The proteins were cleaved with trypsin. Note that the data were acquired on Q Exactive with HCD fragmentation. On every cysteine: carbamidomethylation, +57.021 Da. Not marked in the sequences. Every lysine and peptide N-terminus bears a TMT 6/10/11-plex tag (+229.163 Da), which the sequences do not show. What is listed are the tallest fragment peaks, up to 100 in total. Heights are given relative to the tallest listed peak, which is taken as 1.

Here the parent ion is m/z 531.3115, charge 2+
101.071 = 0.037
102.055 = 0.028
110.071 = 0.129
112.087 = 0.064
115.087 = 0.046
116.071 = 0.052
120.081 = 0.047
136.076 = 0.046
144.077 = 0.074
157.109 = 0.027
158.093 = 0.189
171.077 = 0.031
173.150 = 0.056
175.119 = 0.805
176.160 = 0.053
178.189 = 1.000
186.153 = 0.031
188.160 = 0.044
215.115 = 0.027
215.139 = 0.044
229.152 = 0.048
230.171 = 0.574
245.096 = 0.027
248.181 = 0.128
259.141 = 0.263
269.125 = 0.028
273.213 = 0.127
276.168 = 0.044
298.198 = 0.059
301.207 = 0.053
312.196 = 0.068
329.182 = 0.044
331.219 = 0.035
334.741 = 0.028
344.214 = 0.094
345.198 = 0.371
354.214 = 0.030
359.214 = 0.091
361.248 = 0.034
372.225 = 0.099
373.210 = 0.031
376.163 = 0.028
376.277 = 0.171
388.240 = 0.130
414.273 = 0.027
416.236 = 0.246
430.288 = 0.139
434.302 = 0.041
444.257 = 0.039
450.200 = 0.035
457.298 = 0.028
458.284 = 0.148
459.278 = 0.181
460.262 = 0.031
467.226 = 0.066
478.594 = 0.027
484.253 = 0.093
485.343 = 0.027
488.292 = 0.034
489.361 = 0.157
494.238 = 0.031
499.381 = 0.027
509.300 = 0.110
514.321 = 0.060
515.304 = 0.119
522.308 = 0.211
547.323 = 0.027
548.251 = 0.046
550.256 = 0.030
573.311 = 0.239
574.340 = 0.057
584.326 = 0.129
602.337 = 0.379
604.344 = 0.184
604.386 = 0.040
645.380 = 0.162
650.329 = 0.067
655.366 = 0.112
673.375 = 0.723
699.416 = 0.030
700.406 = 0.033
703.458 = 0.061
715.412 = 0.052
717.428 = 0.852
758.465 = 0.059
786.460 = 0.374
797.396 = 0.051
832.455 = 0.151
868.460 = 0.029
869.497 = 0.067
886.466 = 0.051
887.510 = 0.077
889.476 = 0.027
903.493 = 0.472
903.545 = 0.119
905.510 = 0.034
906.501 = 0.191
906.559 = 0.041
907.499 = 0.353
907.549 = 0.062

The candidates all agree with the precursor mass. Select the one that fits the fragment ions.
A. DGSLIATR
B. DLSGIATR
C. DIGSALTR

C, peptide DIGSALTR.

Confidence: 99%
Peak labels: 717.428 y7; 175.119 y1; 673.375 b5; 230.171 intact tag; 602.337 b4; 786.460 b6; 345.198 b1; 259.141 y2-17; 522.308 parent-18^2; 158.093 y1-17; 604.344 y6; 645.380 a5; 458.284 b2; 430.288 a2; 584.326 b4-18; 515.304 b3; 655.366 b5-18; 372.225 y3-17; 359.214 y7^2; 887.510 b7; 869.497 b7-18; 112.087 immonium R-17; 758.465 a6; 574.340 a4; 276.168 y2; 215.139 LT internal; 329.182 IGSA internal; 700.406 y7-17; 373.210 SALT internal; 699.416 y7-18; 157.109 y1-18; 547.323 y5